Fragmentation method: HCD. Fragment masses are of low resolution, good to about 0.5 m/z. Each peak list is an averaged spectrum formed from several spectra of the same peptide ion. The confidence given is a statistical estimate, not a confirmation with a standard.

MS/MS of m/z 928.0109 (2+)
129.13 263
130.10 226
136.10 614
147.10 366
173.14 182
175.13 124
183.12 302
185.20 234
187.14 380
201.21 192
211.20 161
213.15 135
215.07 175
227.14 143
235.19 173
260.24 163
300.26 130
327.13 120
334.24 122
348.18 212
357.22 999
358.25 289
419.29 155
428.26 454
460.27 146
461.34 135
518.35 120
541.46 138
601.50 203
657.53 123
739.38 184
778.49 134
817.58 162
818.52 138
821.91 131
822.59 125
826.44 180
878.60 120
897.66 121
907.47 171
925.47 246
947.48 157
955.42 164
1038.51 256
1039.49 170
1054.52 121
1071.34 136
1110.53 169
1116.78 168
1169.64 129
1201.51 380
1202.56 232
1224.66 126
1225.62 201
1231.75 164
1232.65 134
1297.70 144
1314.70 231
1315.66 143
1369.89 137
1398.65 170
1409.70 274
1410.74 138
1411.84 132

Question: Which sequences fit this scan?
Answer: VLNC(+57.02)HDSVIYILAPLK 99%

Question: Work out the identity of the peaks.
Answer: 129.13: y1-H2O; 136.10: imm. Y; 147.10: y1; 185.20: a2; 213.15: b2; 260.24: y2; 327.13: b3; 357.22: y3; 358.25: y3 M+1; 428.26: y4; 541.46: y5; 739.38: b6; 817.58: y7; 821.91: y14^2; 826.44: b7; 878.60: y15^2; 907.47: b8-H2O; 925.47: b8; 1038.51: b9; 1039.49: b9 M+1; 1116.78: y10; 1201.51: b10; 1202.56: b10 M+1; 1231.75: y11; 1232.65: y11 M+1; 1297.70: b11-NH3; 1314.70: b11; 1315.66: b11 M+1; 1409.70: b12-H2O

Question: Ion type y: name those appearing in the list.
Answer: y1, y2, y3, y4, y5, y7, y10, y11, y14 and y15.

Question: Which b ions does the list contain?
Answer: b2, b3, b6, b7, b8, b9, b10 and b11.